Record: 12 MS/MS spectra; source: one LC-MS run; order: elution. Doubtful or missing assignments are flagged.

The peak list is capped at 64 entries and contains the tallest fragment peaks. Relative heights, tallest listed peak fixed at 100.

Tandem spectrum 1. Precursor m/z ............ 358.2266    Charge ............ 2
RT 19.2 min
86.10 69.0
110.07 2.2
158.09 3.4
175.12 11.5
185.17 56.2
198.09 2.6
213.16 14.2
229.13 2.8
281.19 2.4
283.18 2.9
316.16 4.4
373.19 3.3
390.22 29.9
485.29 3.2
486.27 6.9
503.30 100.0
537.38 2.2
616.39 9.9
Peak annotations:
| m/z | ion |
|---|---|
| 86.10 | imm. L/I |
| 158.09 | y1-NH3 |
| 175.12 | y1 |
| 185.17 | a2 |
| 213.16 | b2 |
| 229.13 | y2-NH3 |
| 316.16 | y3-NH3 |
| 373.19 | y4-NH3 |
| 390.22 | y4 |
| 485.29 | y5-H2O |
| 486.27 | y5-NH3 |
| 503.30 | y5 |
| 616.39 | y6 |
Putative IDs:
* VILGSAR (99%)
Precursor mass error: -0.2 ppm | Matched intensity: 96% | Backbone bonds with an ion: 4 of 6

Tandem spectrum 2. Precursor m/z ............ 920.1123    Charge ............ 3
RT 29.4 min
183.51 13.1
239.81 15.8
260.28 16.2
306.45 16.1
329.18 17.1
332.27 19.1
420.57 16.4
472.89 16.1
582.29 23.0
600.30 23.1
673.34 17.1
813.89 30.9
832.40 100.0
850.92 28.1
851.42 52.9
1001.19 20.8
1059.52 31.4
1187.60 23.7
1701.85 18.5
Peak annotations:
| m/z | ion |
|---|---|
| 329.18 | b4 |
| 582.29 | b7-H2O |
| 600.30 | b7 |
| 832.40 | y8 |
| 850.92 | y16(2+) |
| 851.42 | y16(2+) 13C |
| 1059.52 | y10 |
| 1187.60 | y11 |
Putative IDs:
* SVAAEAAASATQPSVTEQNISADAQANR (60%)
* other (40%)

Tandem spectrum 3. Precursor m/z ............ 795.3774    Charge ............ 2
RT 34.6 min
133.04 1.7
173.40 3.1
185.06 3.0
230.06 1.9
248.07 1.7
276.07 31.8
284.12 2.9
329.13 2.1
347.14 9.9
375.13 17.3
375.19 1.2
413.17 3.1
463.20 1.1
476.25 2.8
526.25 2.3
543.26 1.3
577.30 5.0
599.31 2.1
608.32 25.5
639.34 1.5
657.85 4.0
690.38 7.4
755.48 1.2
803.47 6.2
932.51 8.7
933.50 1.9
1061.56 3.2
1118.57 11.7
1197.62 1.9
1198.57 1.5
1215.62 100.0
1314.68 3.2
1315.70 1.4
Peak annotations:
| m/z | ion |
|---|---|
| 133.04 | a1 |
| 248.07 | a2 |
| 276.07 | b2 |
| 284.12 | PGE internal |
| 347.14 | a3 |
| 375.13 | b3 |
| 413.17 | PGEE internal |
| 476.25 | y4 |
| 526.25 | PGEEL internal |
| 577.30 | y5 |
| 599.31 | y11-H2O(2+) |
| 608.32 | y11(2+) |
| 639.34 | PGEELL internal |
| 657.85 | y12(2+) |
| 690.38 | y6 |
| 803.47 | y7 |
| 932.51 | y8 |
| 1061.56 | y9 |
| 1118.57 | y10 |
| 1197.62 | y11-H2O |
| 1215.62 | y11 |
| 1314.68 | y12 |
Putative IDs:
* C(cam)DVPGEELLTTAER (99%)
Precursor mass error: -0.0 ppm | Matched intensity: 93% | Backbone bonds with an ion: 9 of 13

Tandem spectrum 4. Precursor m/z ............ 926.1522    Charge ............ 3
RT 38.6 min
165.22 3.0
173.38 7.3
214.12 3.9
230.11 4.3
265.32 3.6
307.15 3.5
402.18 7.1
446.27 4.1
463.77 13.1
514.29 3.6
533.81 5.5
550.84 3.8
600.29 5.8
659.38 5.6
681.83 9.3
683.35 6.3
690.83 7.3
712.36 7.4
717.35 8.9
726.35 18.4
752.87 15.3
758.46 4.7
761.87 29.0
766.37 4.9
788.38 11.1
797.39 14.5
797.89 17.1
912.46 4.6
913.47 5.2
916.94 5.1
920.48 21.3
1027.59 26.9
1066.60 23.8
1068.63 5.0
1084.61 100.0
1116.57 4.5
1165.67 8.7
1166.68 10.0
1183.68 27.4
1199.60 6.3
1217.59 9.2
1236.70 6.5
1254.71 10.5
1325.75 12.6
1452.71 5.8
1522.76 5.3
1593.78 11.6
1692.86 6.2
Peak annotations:
| m/z | ion |
|---|---|
| 214.12 | VN internal |
| 230.11 | TQ internal |
| 402.18 | b3 |
| 446.27 | y4 |
| 463.77 | y9(2+) |
| 514.29 | y10(2+) |
| 533.81 | y11-H2O(2+) |
| 600.29 | b11-H2O(2+) |
| 659.38 | y6 |
| 681.83 | b12-H2O(2+) |
| 683.35 | b6 |
| 690.83 | b12(2+) |
| 717.35 | b13-H2O(2+) |
| 726.35 | b13(2+) |
| 752.87 | b14-H2O(2+) |
| 758.46 | y7 |
| 761.87 | b14(2+) |
| 788.38 | b15-H2O(2+) |
| 797.39 | b15(2+) |
| 797.89 | b15(2+) 13C |
| 912.46 | b8 |
| 913.47 | b8 13C |
| 916.94 | b18-H2O(2+) |
| 920.48 | p-NH3(3+) |
| 1027.59 | y10 |
| 1066.60 | y11-H2O |
| 1084.61 | y11 |
| 1116.57 | b22(2+) |
| 1165.67 | y12-H2O |
| 1166.68 | y12-H2O 13C |
| 1183.68 | y12 |
| 1199.60 | b11-H2O |
| 1217.59 | b11 |
| 1236.70 | y13-H2O |
| 1254.71 | y13 |
| 1325.75 | y14 |
| 1522.76 | b14 |
| 1593.78 | b15 |
| 1692.86 | b16 |
Putative IDs:
* TYHPAITQFGTYAAAVGTPAVNVGLTR (99%)
Precursor mass error: +0.1 ppm | Matched intensity: 92% | Backbone bonds with an ion: 15 of 26

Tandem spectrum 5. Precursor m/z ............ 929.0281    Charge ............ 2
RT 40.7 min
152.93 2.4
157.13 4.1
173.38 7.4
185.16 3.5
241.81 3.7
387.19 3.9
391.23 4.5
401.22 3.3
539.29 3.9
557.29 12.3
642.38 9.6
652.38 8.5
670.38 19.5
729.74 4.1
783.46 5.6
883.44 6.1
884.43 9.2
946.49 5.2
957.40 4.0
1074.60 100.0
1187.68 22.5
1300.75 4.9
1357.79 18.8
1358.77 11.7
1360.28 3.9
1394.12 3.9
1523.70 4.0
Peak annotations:
| m/z | ion |
|---|---|
| 157.13 | a2 |
| 387.19 | b4 |
| 391.23 | y3 |
| 539.29 | b6-H2O |
| 557.29 | b6 |
| 642.38 | y11-NH3(2+) |
| 652.38 | b7-H2O |
| 670.38 | b7 |
| 783.46 | b8 |
| 1074.60 | y9 |
| 1187.68 | y10 |
| 1300.75 | y11 |
| 1357.79 | y12 |
Putative IDs:
* ALSDLGLIPSTLREPFK (90%)
Precursor mass error: +0.5 ppm | Matched intensity: 75% | Backbone bonds with an ion: 6 of 16

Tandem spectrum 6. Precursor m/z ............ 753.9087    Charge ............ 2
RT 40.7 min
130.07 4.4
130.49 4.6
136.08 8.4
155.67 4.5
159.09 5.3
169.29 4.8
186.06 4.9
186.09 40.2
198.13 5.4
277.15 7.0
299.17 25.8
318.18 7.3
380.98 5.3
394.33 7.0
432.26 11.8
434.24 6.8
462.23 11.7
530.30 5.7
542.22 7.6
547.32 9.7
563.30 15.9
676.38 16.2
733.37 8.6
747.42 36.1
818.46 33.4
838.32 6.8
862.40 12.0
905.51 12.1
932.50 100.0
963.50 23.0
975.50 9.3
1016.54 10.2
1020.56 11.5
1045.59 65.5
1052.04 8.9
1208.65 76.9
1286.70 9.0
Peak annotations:
| m/z | ion |
|---|---|
| 136.08 | imm. Y |
| 186.09 | b2 |
| 277.15 | IY internal |
| 299.17 | b3 |
| 432.26 | y4 |
| 434.24 | a4 |
| 462.23 | b4 |
| 563.30 | y5 |
| 676.38 | y6 |
| 747.42 | y7 |
| 818.46 | y8 |
| 932.50 | y9 |
| 1045.59 | y10 |
| 1208.65 | y11 |
Putative IDs:
* ANIYLNAALMGLSR (99%)
Precursor mass error: +0.3 ppm | Matched intensity: 71% | Backbone bonds with an ion: 9 of 13

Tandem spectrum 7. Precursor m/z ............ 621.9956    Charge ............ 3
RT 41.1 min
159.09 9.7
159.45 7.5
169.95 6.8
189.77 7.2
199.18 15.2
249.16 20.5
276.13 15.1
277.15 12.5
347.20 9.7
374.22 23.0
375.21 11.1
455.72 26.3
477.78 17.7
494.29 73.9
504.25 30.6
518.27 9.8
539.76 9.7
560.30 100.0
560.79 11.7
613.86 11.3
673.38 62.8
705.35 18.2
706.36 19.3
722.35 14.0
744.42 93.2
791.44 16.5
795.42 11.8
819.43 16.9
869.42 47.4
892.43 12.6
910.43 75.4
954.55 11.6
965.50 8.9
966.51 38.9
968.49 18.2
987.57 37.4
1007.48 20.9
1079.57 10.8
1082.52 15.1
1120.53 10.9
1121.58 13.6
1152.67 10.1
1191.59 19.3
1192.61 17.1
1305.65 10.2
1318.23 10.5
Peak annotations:
| m/z | ion |
|---|---|
| 159.09 | imm. W |
| 199.18 | a2 |
| 374.22 | y3 |
| 455.72 | b9(2+) |
| 477.78 | y8(2+) |
| 504.25 | b10(2+) |
| 560.30 | y4 |
| 560.79 | b11(2+) |
| 673.38 | y5 |
| 706.36 | b7-H2O |
| 744.42 | y6 |
| 892.43 | b9-H2O |
| 910.43 | b9 |
| 954.55 | y8 |
| 1007.48 | b10 |
| 1191.59 | b12 |
Putative IDs:
* LLASHSDADPLALWAQR (90%)
Precursor mass error: +0.6 ppm | Matched intensity: 51% | Backbone bonds with an ion: 6 of 16

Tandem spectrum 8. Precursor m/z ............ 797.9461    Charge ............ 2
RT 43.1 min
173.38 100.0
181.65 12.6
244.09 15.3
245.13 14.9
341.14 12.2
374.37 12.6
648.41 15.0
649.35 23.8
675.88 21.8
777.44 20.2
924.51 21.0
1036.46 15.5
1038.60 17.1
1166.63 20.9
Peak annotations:
| m/z | ion |
|---|---|
| 245.13 | b2 |
| 649.35 | y5 |
| 675.88 | y11(2+) |
| 777.44 | y6 |
| 924.51 | y7 |
| 1166.63 | y9 |
Putative IDs:
* LMALELFKPFVMR (90%)
Precursor mass error: +0.1 ppm | Matched intensity: 38% | Backbone bonds with an ion: 5 of 12

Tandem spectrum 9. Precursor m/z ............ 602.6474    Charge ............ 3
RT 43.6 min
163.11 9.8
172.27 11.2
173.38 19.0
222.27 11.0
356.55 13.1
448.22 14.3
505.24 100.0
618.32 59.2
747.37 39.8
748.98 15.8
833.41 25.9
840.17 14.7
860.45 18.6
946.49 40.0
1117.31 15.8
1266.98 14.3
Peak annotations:
| m/z | ion |
|---|---|
| 448.22 | y4 |
| 505.24 | y5 |
| 618.32 | y6 |
| 747.37 | y7 |
| 833.41 | b8 |
| 860.45 | y8 |
| 946.49 | b9 |
Putative IDs:
* IGAEIEGYLLELGTDGR (90%)
Precursor mass error: -0.2 ppm | Matched intensity: 70% | Backbone bonds with an ion: 6 of 16

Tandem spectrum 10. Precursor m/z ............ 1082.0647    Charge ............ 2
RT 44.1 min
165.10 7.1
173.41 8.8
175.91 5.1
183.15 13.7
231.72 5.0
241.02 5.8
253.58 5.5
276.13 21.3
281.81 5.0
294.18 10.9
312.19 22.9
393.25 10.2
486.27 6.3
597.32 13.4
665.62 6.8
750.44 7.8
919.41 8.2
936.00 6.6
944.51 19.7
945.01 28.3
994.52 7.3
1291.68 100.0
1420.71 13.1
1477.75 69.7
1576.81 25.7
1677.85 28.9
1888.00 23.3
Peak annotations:
| m/z | ion |
|---|---|
| 276.13 | b2 |
| 294.18 | PIT-H2O internal |
| 312.19 | PIT internal |
| 486.27 | b4 |
| 597.32 | PITVGE internal |
| 750.44 | y6 |
| 936.00 | y17-NH3(2+) |
| 944.51 | y17(2+) |
| 945.01 | y17(2+) 13C |
| 994.52 | y8 |
| 1291.68 | y11 |
| 1420.71 | y12 |
| 1477.75 | y13 |
| 1576.81 | y14 |
| 1677.85 | y15 |
| 1888.00 | y17 |
Putative IDs:
* FQPITVGEPSIEDTFEILK (90%)
Precursor mass error: +0.1 ppm | Matched intensity: 83% | Backbone bonds with an ion: 8 of 18

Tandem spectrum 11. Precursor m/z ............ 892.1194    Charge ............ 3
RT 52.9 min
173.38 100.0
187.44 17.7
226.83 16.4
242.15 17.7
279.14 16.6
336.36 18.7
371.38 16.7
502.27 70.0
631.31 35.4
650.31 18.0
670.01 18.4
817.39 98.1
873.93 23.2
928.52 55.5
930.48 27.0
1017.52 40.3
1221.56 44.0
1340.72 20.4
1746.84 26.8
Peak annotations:
| m/z | ion |
|---|---|
| 242.15 | b2 |
| 502.27 | y4 |
| 631.31 | y5 |
| 817.39 | y6 |
| 873.93 | y15(2+) |
| 928.52 | b8 |
| 930.48 | y7 |
| 1017.52 | y8 |
| 1221.56 | y10 |
| 1340.72 | b12 |
| 1746.84 | y15 |
Putative IDs:
* IQFTPDLLPSDIIGM(ox)SIWEPETR (90%)
Precursor mass error: +0.1 ppm | Matched intensity: 67% | Backbone bonds with an ion: 9 of 22

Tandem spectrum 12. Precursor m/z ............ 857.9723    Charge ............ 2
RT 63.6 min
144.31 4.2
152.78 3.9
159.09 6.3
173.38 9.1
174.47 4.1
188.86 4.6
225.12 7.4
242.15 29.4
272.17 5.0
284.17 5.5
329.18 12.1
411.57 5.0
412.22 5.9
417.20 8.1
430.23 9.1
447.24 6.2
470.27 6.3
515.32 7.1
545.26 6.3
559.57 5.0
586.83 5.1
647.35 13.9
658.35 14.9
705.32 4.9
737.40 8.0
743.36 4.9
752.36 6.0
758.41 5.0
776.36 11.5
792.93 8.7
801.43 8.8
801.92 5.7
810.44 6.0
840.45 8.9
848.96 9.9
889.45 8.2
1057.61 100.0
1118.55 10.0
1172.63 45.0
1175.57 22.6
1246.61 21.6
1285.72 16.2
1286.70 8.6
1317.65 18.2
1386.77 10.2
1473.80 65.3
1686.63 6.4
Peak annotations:
| m/z | ion |
|---|---|
| 225.12 | b2-NH3 |
| 242.15 | b2 |
| 284.17 | y2 |
| 329.18 | b3 |
| 412.22 | b4-H2O |
| 417.20 | STLD internal |
| 430.23 | b4 |
| 447.24 | y3 |
| 586.83 | y10(2+) |
| 647.35 | y5 |
| 658.35 | b6 |
| 737.40 | y13(2+) |
| 792.93 | y14-NH3(2+) |
| 801.43 | y14(2+) |
| 848.96 | p-H2O(2+) |
| 1057.61 | y9 |
| 1172.63 | y10 |
| 1285.72 | y11 |
| 1386.77 | y12 |
| 1473.80 | y13 |
Putative IDs:
* IQSTLDPSLISLYHK (99%)
Precursor mass error: -0.1 ppm | Matched intensity: 64% | Backbone bonds with an ion: 9 of 14

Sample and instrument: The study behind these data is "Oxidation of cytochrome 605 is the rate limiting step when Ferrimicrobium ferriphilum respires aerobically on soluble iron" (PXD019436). Sample origin: Ferrimicrobium acidiphilum DSM 19497. Sample details: strain: DSM 19497; material: cells. Protein digestion was performed with trypsin. The fragmentation method was HCD, and the measurements were made on Orbitrap Fusion.